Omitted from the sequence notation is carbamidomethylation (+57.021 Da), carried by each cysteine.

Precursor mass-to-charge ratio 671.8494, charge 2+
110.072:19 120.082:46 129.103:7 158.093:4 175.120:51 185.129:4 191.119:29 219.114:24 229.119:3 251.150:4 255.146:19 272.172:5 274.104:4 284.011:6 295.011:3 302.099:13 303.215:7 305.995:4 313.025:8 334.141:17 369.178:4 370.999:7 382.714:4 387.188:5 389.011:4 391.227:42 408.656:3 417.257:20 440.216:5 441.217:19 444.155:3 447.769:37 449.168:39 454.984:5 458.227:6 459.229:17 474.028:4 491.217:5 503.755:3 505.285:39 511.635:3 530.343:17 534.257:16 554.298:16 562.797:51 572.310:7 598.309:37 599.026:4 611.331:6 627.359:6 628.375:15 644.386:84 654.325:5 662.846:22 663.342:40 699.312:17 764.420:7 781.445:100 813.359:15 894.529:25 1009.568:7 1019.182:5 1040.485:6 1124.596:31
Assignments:
imm(H)	110.07
imm(F)	120.08
y1-NH3	158.09
y1	175.12
a2	191.12
b2	219.11
int. DL	229.12
int. LH	251.15
int. ADD	302.10
y2	303.22
b3	334.14
y6-NH3²⁺	382.71
y6²⁺	391.23
y3	417.26
y7²⁺	447.77
b4	449.17
y8²⁺	505.29
y4	530.34
y9²⁺	562.80
y10²⁺	598.31
y5-NH3	627.36
y5	644.39
precursor-H2O²⁺	662.85
precursor-NH3²⁺	663.34
b6	699.31
y6-NH3	764.42
y6	781.45
b7	813.36
y7	894.53
b9	1040.49
Putative IDs:
* FADDLHNLNKR (almost certain, 99%)
Modifications: none
Formula: C58H91N19O18
Monoisotopic mass: 1341.6789 Da
Precursor mass error: +3.9 ppm
Intensity explained: 76%
Protein: Large ribosomal subunit protein mL51 (MRPL51, Q4U2R6)
Location: 103-113
Observed mass: 1341.684 Da

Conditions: Sample from Homo sapiens. Which fragmentation method? HCD.